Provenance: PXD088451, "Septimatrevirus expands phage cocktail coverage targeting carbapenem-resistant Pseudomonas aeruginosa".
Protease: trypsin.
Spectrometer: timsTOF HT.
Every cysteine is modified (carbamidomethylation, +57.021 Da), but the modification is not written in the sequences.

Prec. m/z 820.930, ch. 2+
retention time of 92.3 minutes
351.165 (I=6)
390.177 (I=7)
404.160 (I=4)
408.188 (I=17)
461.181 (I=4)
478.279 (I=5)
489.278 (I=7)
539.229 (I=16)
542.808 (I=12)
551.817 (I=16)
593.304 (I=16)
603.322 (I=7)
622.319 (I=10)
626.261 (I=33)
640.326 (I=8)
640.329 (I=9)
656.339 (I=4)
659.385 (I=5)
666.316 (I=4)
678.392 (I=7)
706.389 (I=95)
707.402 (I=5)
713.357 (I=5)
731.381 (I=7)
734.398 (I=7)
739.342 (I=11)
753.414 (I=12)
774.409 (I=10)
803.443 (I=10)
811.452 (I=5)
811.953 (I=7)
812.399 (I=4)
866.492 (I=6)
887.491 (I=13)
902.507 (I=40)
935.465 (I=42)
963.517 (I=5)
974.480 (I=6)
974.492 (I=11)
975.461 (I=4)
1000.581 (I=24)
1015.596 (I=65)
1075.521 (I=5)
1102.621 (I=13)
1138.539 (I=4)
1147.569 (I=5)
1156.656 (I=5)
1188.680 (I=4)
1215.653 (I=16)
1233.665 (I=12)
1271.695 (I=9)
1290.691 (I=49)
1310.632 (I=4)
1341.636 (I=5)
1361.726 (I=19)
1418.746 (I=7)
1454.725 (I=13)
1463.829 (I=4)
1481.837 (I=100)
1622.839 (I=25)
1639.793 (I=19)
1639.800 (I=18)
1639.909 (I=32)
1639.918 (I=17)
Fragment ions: 351.165 is y4, 408.188 is y5, 539.229 is y6, 626.261 is y7, 739.342 is y8, 935.465 is y10, 478.279 is b4, 593.304 is b5, 706.389 is b6, 803.443 is b7, 902.507 is b8, 1015.596 is b9, 1102.621 is b10, 551.817 is b10^2, 1233.665 is b11, 1290.691 is b12, 1361.726 is b13, 1418.746 is b14, 542.808 is b10-H2O^2, 1215.653 is b11-H2O, 678.392 is a6
Putative peptide: HQLVDIPVISMGAGGF
Estimated probability: 99%
Formula: C74H117N19O21S
Calculated monoisotopic mass: 1639.8392 Da
Explained intensity: 52%
Bonds covered: 11 of 15
Neutral mass: 1639.845 Da
Specificity: one end was not made by the enzyme
Residues whose order the peaks leave open: H1-V4, G15-F16